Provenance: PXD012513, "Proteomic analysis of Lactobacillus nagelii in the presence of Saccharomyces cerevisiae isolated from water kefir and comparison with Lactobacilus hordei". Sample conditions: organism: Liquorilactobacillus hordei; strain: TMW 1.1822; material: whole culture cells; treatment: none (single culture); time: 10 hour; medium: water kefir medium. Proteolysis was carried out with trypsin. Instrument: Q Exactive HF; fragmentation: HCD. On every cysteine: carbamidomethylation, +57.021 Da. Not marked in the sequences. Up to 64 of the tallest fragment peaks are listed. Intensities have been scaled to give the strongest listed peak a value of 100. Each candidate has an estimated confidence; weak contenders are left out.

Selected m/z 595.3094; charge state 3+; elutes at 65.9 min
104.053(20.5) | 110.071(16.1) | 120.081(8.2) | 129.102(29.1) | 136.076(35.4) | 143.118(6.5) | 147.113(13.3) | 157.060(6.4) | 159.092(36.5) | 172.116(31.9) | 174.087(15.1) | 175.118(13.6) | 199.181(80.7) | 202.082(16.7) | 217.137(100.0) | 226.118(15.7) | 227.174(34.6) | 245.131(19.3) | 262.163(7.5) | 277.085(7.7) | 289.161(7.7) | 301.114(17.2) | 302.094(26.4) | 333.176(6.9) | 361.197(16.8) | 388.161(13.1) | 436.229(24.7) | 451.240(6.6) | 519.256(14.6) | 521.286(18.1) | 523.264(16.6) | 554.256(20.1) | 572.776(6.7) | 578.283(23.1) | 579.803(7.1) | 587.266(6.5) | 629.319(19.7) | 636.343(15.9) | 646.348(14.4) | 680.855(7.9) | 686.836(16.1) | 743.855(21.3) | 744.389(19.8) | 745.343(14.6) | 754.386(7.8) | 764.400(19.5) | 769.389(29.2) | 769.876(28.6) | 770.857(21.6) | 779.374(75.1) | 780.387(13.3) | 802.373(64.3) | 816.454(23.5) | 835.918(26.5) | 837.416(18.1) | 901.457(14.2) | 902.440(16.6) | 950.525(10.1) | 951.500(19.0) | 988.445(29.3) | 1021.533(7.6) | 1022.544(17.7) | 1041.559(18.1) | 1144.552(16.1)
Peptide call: ILANDLNEHQTVFGGR (99%)
Modified residues: none; Elemental formula: C77H122N24O25; Error: +2.8 ppm; Share of listed intensity explained: 34%; Backbone bonds with an ion: 12 of 15; Species: Liquorilactobacillus hordei; Neutral mass: 1782.906 Da; Residues the ladder does not order: N7-E8, T11-V12
Ion assignments: 175.118: y1 | 289.161: y3 | 436.229: y4 | 636.343: y6 | 764.400: y7 | 901.457: y8 | 451.240: y8^2 | 1144.552: y10 | 572.776: y10^2 | 629.319: y11^2 | 686.836: y12^2 | 743.855: y13^2 | 779.374: y14^2 | 835.918: y15^2 | 227.174: b2 | 770.857: y14-17^2 | 199.181: a2 | 301.114: internal AND | 110.071: imm H | 120.081: imm F